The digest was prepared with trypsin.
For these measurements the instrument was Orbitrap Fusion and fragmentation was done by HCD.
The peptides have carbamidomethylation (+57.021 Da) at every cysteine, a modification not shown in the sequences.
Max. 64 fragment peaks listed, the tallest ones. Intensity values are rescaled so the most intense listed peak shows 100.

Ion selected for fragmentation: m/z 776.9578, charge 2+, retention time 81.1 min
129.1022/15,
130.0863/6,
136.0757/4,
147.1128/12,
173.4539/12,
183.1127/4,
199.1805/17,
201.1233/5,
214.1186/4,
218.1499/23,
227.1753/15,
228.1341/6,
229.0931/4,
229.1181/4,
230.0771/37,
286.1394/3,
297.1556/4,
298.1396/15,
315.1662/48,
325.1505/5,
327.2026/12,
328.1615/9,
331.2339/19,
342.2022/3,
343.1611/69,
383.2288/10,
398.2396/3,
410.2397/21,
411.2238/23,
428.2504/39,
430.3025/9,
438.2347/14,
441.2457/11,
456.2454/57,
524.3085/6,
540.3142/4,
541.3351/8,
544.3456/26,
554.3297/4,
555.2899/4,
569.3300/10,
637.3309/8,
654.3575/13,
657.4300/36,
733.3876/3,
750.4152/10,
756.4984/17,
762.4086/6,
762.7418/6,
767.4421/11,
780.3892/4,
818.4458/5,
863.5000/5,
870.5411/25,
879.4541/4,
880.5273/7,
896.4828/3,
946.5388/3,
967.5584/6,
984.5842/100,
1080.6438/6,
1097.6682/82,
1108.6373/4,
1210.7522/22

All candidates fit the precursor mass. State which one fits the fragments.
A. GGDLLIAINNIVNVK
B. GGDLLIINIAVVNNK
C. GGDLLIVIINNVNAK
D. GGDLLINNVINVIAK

GGDLLINNVINVIAK, labeled D.

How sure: 0.99
What each peak is:
- y1-H2O, 129.1022
- y1-NH3, 130.0863
- y1, 147.1128
- internal LL-CO, 199.1805
- y2-NH3, 201.1233
- internal NV, 214.1186
- y2, 218.1499
- internal LL, 227.1753
- internal IN, 228.1341
- internal NN, 229.0931
- internal DL, 229.1181
- b3, 230.0771
- internal GDL, 286.1394
- a4, 315.1662
- b4-H2O, 325.1505
- internal NVI, 327.2026
- internal NNV, 328.1615
- y3, 331.2339
- internal DLL, 342.2022
- b4, 343.1611
- internal NVIA, 398.2396
- a5, 428.2504
- y4, 430.3025
- b5-H2O, 438.2347
- internal INNV, 441.2457
- b5, 456.2454
- a6, 541.3351
- y5, 544.3456
- b6, 569.3300
- y6, 657.4300
- y7, 756.4984
- b8-NH3, 780.3892
- y8, 870.5411
- b9-NH3, 879.4541
- b9, 896.4828
- y9-NH3, 967.5584
- y9, 984.5842
- y10-NH3, 1080.6438
- y10, 1097.6682
- y11, 1210.7522